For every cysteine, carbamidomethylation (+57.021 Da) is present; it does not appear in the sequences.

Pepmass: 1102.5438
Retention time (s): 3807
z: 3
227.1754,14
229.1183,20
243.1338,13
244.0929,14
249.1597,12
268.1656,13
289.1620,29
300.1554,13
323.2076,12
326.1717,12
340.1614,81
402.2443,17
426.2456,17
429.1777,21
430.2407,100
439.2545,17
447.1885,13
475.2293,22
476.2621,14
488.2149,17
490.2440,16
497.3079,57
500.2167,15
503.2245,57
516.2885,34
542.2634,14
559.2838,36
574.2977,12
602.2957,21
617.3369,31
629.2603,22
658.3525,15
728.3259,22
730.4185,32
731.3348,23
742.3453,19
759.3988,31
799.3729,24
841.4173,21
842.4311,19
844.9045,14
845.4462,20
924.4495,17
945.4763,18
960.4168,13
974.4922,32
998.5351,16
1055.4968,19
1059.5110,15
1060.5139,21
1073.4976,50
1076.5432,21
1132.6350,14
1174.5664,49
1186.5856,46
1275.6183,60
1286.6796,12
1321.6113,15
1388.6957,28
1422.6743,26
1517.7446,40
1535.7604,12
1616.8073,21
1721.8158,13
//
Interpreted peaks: y_4 = 430.2407, y_13-NH3 = 1517.7446, y_5 = 559.2838, y_7 = 759.3988, b_10 = 1076.5432, y_8 = 945.4763, y_6 = 658.3525, b_12 = 1286.6796
Ranked matches:
- YAKPDFSPVAPLLDAGELTNFNWTVEPGTR (probable, 90%)
Cleavages seen: 7 of 29
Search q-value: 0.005
Protein match: Peptidase, M56 family (RIL182_03227, C7G782)
Position in protein: 361-390
Taxon: Roseburia intestinalis
Measured neutral mass: 3304.610 Da
Residues the ladder does not order: Y1-A10, P11-L12, L13-N22, P27-R30
Probably mixed in: IPMAEAEVTMIPQNYVELTAEEDLTNINR (3+), giving y_2 = 289.1620, y_3 = 402.2443, y_4 = 516.2885, b_5 = 542.2634, y_5 = 617.3369, y_6 = 730.4185, b_7 = 742.3453, b_8 = 841.4173, y_7 = 845.4462, y_8 = 974.4922, b_10 = 1073.4976, y_10 = 1174.5664, b_11 = 1186.5856, y_11 = 1275.6183, y_12 = 1388.6957, y_14 = 1616.8073

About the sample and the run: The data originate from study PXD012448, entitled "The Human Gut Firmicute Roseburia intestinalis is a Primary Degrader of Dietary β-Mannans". This one is from Roseburia intestinalis L1-82. Sample details: strain: L1-82; genome: PRJNA30005; medium: YCFA with 0.5% glucose; time: mid-exponential phase. The proteins were cleaved with trypsin. Tandem mass spectra were obtained on Q Exactive by means of HCD fragmentation.